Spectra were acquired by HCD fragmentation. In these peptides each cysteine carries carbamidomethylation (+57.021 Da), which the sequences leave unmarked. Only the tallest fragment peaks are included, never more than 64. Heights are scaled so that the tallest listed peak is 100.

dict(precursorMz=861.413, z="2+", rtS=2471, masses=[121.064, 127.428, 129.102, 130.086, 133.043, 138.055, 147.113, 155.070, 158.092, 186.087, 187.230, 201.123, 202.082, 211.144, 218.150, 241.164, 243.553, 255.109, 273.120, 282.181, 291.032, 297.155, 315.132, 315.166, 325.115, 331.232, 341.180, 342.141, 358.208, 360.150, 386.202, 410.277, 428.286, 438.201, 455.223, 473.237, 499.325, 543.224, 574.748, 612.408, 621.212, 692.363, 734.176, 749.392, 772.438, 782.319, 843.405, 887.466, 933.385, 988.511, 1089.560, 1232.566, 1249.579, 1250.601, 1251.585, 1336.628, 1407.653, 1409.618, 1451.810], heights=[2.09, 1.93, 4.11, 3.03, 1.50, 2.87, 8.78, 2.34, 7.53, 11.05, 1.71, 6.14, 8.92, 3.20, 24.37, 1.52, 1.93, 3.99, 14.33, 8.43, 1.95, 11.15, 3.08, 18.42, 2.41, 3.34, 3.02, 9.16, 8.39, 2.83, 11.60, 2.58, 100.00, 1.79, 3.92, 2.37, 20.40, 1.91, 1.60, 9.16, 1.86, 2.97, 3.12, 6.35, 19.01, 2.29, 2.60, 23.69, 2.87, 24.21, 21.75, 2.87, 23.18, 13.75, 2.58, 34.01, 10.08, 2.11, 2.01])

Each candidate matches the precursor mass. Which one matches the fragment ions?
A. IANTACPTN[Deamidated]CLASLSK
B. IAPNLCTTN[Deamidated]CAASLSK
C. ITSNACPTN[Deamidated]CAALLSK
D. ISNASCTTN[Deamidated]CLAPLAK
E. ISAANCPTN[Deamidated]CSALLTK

Answer: D, ISNASCTTN[Deamidated]CLAPLAK.

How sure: 99%
Ions assigned: 428.286: y4; 1336.628: y12; 218.150: y2; 988.511: y9; 887.466: y8; 1249.579: y11; 1089.560: y10; 499.325: y5; 772.438: y7; 315.166: b3; 273.120: int SNA; 386.202: b4; 297.155: b3-H2O; 186.087: int NA; 1407.653: y13; 612.408: y6; 202.082: int SN; 147.113: y1; 282.181: int LAP; 358.208: a4; 158.092: int NA-CO; 201.123: b2; 129.102: y1-H2O; 255.109: int SNA-H2O; 455.223: b5-H2O; 331.232: y3; 211.144: int PL; 130.086: y1-NH3; 1232.566: y11-NH3; 360.150: int SNAS; 410.277: y4-H2O; 473.237: b5; 133.043: Imm-C(cam)